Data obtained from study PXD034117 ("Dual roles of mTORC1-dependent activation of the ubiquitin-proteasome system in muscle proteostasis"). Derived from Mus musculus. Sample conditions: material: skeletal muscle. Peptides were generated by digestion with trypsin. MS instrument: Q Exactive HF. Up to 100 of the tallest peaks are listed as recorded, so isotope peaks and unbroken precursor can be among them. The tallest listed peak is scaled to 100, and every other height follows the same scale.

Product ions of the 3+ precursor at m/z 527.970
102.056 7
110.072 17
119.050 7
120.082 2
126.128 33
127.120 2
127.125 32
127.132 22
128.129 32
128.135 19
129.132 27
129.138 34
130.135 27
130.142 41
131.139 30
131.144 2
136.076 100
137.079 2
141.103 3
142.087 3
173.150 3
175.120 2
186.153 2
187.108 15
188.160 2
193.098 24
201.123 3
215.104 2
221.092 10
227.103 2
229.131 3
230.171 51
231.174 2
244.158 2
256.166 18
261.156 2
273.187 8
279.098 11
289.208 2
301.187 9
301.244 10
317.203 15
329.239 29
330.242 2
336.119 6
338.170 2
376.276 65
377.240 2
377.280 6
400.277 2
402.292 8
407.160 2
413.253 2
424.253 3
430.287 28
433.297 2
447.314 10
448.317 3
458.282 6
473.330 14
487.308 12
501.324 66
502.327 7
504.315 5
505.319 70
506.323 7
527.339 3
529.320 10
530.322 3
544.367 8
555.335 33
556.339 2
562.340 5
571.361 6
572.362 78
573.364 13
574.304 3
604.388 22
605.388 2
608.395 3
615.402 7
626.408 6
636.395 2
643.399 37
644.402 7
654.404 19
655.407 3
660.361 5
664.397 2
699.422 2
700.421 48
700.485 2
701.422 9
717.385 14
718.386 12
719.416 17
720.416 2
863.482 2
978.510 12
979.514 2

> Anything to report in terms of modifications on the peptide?
The answer is yes: a TMT 6/10/11-plex tag on the N-terminus and a TMT 6/10/11-plex tag on K11.

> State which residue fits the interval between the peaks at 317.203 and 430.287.
The peaks are 113.084 apart, matching leucine or isoleucine (L/I) with residue mass 113.084.

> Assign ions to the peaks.
376.276 (y1), 505.319 (y2), 604.388 (y3), 719.416 (y4), 317.203 (b1), 430.287 (b2), 501.324 (b3), 572.362 (b4), 643.399 (b5), 700.421 (b6), 863.482 (b7), 978.510 (b8), 487.308 (y2-H2O), 244.158 (y2-H2O++), 289.208 (a1), 402.292 (a2), 473.330 (a3), 544.367 (a4), 615.402 (a5), 187.108 (int DV-CO), 193.098 (int GY-CO), 215.104 (int DV), 221.092 (int GY), 256.166 (int LAA), 279.098 (int YD), 336.119 (int GYD), 407.160 (int AGYD), 102.056 (immonium E), 136.076 (immonium Y), 230.171 (whole tag), 126.128 (reporter), 127.120 (reporter), 127.125 (reporter), 127.132 (reporter), 128.129 (reporter), 128.135 (reporter), 129.132 (reporter), 129.138 (reporter), 130.135 (reporter), 130.142 (reporter), 131.139 (reporter), 131.144 (reporter), 137.079 (immonium Y 13C), 231.174 (whole tag 13C), 377.280 (y1 13C), 502.327 (b3 13C), 506.323 (y2 13C), 573.364 (b4 13C), 605.388 (y3 13C), 644.402 (b5 13C), 701.422 (b6 13C), 720.416 (y4 13C), 979.514 (b8 13C)

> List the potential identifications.
[TMT6plex]-SLAAAGYDVEK[TMT6plex] (almost certain)

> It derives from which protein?
Histone H1.1 (H1-1, P43275), residues 67 to 77.